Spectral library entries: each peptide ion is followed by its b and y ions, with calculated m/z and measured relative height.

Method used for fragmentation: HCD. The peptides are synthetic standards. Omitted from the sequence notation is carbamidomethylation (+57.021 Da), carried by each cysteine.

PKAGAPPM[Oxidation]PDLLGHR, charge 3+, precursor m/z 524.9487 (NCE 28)
'175.12','70' y1
'226.15','170' b2
'241.65','10' y4^2+
'261.66','140' b6^2+
'297.19','40' b3
'298.19','20' y5^2+
'310.18','380' b7^2+
'312.18','20' y2
'369.20','170' y3
'383.70','410' b8^2+
'404.23','340' y7^2+
'425.25','130' b5
'432.23','10' b9^2+
'477.74','10' y8^2+
'482.28','160' y4
'489.74','110' b10^2+
'522.30','110' b6
'526.27','50' y9^2+
'546.28','40' b11^2+
'574.80','670' y10^2+
'595.37','190' y5
'602.82','20' b12^2+
'610.32','40' y11^2+
'638.83','30' y12^2+
'674.35','180' y13^2+
'699.86','10' b14^2+
'710.39','50' y6
'738.39','40' y14^2+
'766.39','110' b8
'807.45','1000' y7
'954.48','30' y8
'978.47','10' b10
'1051.54','60' y9
'1148.59','10' y10

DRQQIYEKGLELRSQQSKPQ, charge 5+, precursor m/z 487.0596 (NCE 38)
'147.08','460' y1
'200.60','20' b3^2+
'244.13','1000' y2
'264.63','20' b4^2+
'272.14','160' b2
'320.17','20' y8^3+
'400.19','200' b3
'459.26','50' y4
'479.76','20' y8^2+
'528.25','400' b4
'536.30','100' y9^2+
'587.31','30' y5
'597.65','40' y15^3+
'600.82','60' y10^2+
'641.34','40' b5
'657.36','30' y11^2+
'658.34','20' b16^3+
'685.87','160' y12^2+
'715.37','30' y6
'749.92','70' y13^2+
'814.44','20' y14^2+
'815.44','20' b13^2+
'958.51','20' y8
'1016.54','30' y17^2+

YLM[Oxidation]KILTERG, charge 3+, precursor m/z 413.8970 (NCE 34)
'232.14','156' y2
'277.15','67' b2
'361.18','156' y3
'408.75','111' y7^2+
'424.19','44' b3
'462.23','889' y4
'482.27','178' y8^2+
'538.81','67' y9^2+
'552.29','22' b4
'575.31','1000' y5
'665.37','44' b5
'688.40','600' y6
'816.49','311' y7

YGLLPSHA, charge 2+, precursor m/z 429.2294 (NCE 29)
'221.09','380' b2
'227.11','310' y2
'314.15','110' y3
'334.18','260' b3
'411.20','1000' y4
'524.28','310' y5
'637.37','90' y6
'694.39','380' y7

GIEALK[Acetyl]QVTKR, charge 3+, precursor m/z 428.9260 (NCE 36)
'171.11','270' b2
'175.12','390' y1
'300.16','30' b3
'303.21','110' y2
'316.20','10' y5^2+
'401.25','380' y6^2+
'404.26','360' y3
'457.79','160' y7^2+
'493.31','110' y8^2+
'503.33','490' y4
'557.83','10' y9^2+
'614.37','230' y10^2+
'631.39','1000' y5
'801.49','700' y6
'914.58','210' y7